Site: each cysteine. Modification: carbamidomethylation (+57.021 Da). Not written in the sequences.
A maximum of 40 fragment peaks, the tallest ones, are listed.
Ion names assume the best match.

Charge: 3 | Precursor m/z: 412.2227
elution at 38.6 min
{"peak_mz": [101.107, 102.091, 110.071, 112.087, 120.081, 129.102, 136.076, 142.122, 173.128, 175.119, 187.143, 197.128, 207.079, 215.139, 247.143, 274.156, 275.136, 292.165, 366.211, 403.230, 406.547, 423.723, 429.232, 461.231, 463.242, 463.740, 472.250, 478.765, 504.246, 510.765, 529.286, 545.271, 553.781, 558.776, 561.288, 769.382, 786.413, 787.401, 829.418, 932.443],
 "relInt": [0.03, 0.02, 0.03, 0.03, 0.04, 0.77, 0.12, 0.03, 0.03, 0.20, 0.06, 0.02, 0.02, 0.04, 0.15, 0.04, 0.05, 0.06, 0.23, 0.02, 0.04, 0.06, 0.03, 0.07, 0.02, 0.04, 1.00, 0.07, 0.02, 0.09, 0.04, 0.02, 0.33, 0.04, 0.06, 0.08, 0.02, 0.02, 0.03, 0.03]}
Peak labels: y1 +R (175.119), y3 +LD (403.230), y6++ +ATR (366.211), y7++ +D (423.723), y8++ +P (472.250), y9++ +Y (553.781), b2 +KY (292.165), b4 +PD (504.246), y7-NH3 (829.418), y8-H2O++ (463.242), y8-NH3++ (463.740), y9-NH3++ (545.271), b2-H2O (274.156), b2-NH3 (275.136), a1 (101.107), prec-NH3+++ (406.547), imm R-NH3 (112.087), imm Y (136.076)
Call: KYPDATRLDR (confident)
Modifications: none; Formula: C53H87N17O17; Monoisotopic mass: 1233.6466 Da; Error: -0.3 ppm; Share of listed intensity explained: 57%; Backbone bonds with an ion: 6 of 9; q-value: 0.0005; Residues the ladder does not order: A5-R7, L8-D9

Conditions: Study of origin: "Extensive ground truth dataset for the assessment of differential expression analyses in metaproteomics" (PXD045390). Protease for the digest: trypsin. Instrument: Orbitrap Exploris 480; fragmentation: HCD.